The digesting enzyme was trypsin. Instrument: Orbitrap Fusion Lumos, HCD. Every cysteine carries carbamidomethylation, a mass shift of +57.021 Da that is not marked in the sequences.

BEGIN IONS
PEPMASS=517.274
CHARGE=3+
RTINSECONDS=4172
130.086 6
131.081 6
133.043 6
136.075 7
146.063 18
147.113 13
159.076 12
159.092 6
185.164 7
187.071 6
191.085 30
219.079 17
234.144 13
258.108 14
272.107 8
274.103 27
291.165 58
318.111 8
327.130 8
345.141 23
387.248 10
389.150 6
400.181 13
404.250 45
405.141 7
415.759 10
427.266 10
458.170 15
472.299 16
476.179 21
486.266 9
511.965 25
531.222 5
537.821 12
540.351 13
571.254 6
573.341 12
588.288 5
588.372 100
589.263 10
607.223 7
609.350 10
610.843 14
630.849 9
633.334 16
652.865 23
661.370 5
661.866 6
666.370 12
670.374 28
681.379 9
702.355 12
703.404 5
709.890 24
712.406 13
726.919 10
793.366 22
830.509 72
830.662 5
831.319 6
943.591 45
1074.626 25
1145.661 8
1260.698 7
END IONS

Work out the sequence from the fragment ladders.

For the precursor at m/z 517.274 in charge state 3+, the neutral mass is 1548.800 Da.

y ladder as read from the C-terminus, with water plus a proton (19.018) as the base:
y1 147.113: +128.095 = K
y2 234.144: +87.031 = S
y3 291.165: +57.021 = G
y4 404.250: +113.085 = L/I
y6 588.372: +184.122 = a gap, perhaps A + L/I
y? 830.509: +242.137 = a gap, perhaps E + L/I, or K + N
y? 943.591: +113.082 = L/I
y? 1074.626: +131.035 = M
y? 1145.661: +71.035 = A
y? 1260.698: +115.037 = D
Spacing between the final y ion and MH+: 289.11 = a gap of unknown composition

Stepping through the b ions from the N-terminus, beginning from a proton (1.007):
b2 219.079: +218.072 = a gap, perhaps A + M(+15.99), or M + S
b? 405.141: +186.062 = a gap, perhaps W, or A + D, or E + G
b? 476.179: +71.038 = A
b? 607.223: +131.044 = M

Across the two ladders, b 219.079 to the complement of y 1260.698: 71.04 = A

Result: <gap 218.072>ADAML<gap 242.137><gap 184.122>LGSK, incomplete where a mass is shown. L stands for leucine or isoleucine, which have the same mass.

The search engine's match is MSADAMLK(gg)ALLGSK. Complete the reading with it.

218.072: MS, 218.073 by calculation
242.137: K(gg), 242.138 by calculation
184.122: AL, 184.121 by calculation
The whole peptide comes to 1548.800 Da, against 1548.800 measured.

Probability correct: 0.99
Annotated peaks: 147.113 -> y1 +K, 234.144 -> y2 +S, 291.165 -> y3 +G, 404.250 -> y4 +L, 588.372 -> y6 +AL, 830.509 -> y7 +K(gg), 415.759 -> y7++, 943.591 -> y8 +L, 472.299 -> y8++, 1074.626 -> y9 +M, 537.821 -> y9++, 1145.661 -> y10 +A, 573.341 -> y10++, 1260.698 -> y11 +D, 630.849 -> y11++, 666.370 -> y12++ +A, 709.890 -> y13++ +S, 219.079 -> b2 +MS, 405.141 -> b4 +AD, 476.179 -> b5 +A, 607.223 -> b6 +M, 702.355 -> b13++, 130.086 -> y1-NH3, 272.107 -> b3-H2O, 458.170 -> b5-H2O, 191.085 -> a2, 131.081 -> internal SA-CO, 159.076 -> internal SA, 187.071 -> internal AD, 258.108 -> internal ADA, 274.103 -> internal SAD, 318.111 -> internal DAM, 345.141 -> internal SADA, 389.150 -> internal ADAM, 427.266 -> internal LK(gg)A, 540.351 -> internal LK(gg)AL